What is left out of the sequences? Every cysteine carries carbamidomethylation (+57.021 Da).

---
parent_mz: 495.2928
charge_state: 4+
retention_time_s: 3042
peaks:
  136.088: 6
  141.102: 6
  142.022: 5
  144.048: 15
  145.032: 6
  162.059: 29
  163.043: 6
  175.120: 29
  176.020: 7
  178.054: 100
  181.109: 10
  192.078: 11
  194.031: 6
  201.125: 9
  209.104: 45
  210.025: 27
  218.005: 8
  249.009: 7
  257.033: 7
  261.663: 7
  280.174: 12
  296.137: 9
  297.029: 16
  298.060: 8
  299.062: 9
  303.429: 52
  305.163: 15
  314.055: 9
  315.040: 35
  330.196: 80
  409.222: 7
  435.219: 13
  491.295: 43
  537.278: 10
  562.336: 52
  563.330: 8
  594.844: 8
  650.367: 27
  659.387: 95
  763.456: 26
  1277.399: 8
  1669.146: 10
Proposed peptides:
1. AHSIQIIKVESIPASKTR (99%)
PTMs: none | Formula: C87H152N26O26 | Mass error: +2.5 ppm | Matched intensity: 50% | Bonds covered: 10 of 17 | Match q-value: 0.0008 | Source protein: 60S ribosomal protein L18a (Dvir\GJ20900, B4LQ31) | Taxon: Drosophila virilis | Measured neutral mass: 1977.142 Da | Order not shown by the fragments: A1-H2, K8-I12, S15-T17
Ion assignments: 175.120 [y1] | 491.295 [y4] | 562.336 [y5] | 659.387 [y6] | 330.196 [y6²⁺] | 209.104 [b2] | 296.137 [b3] | 409.222 [b4] | 537.278 [b5] | 650.367 [b6] | 763.456 [b7] | 594.844 [b11-H2O²⁺] | 181.109 [a2] | 201.125 [SI internal]

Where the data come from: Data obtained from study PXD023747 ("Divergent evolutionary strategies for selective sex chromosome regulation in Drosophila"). Material from Drosophila virilis was analysed. The sample: treatment: FLAG pull-down of MSL2vir-FLAG; extract: anti-FLAG affinity purification, on-bead tryptic digest. Digested with trypsin. Acquisition: HCD on Q Exactive HF.